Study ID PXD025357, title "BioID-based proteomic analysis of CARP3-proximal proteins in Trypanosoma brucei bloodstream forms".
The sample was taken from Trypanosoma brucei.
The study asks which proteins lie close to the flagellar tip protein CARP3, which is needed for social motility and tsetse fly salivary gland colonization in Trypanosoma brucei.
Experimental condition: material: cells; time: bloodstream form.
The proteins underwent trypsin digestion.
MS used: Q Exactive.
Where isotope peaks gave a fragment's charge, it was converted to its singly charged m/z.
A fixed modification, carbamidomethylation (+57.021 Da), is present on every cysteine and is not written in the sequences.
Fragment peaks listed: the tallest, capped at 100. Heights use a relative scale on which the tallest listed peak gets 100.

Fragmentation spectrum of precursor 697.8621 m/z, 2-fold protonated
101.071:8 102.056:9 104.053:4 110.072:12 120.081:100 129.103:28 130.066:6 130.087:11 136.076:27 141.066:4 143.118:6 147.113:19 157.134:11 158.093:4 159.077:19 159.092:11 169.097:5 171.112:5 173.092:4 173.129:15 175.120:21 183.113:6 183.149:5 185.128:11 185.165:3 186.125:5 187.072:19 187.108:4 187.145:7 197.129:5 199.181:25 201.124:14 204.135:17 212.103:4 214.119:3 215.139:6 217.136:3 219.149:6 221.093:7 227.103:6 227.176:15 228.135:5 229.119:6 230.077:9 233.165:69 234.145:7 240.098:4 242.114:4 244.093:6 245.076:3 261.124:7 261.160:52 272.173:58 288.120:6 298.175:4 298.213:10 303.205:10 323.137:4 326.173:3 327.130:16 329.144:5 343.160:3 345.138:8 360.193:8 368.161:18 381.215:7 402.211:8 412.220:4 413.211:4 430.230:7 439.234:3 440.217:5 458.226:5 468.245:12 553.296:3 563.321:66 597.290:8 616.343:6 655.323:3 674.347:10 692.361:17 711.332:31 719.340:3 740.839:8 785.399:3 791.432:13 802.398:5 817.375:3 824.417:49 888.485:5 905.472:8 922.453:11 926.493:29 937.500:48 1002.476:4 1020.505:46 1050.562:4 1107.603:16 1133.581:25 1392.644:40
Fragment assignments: 147.113: y1 +K, 234.145: y2 +S, 381.215: y3 +F, 468.245: y4 +S, 597.290: y5 +E, 711.332: y6 +N, 824.417: y7 +L, 937.500: y8 +L, 1107.603: y10 +GL, 187.072: b2 +DA, 288.120: b3 +T, 345.138: b4 +G, 458.226: b5 +L, 129.103: y1-H2O, 130.087: y1-NH3, 327.130: b4-H2O, 440.217: b5-H2O, 553.296: b6-H2O, 159.077: a2, 430.230: a5, 102.056: imm E, 120.081: imm F
Ranked matches:
- DATGLLLNESFSK: firm, 99%
Modified residues: none; Error: +0.5 ppm; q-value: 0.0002; Taxon: Trypanosoma brucei; Stretches of unproven order: D1-A2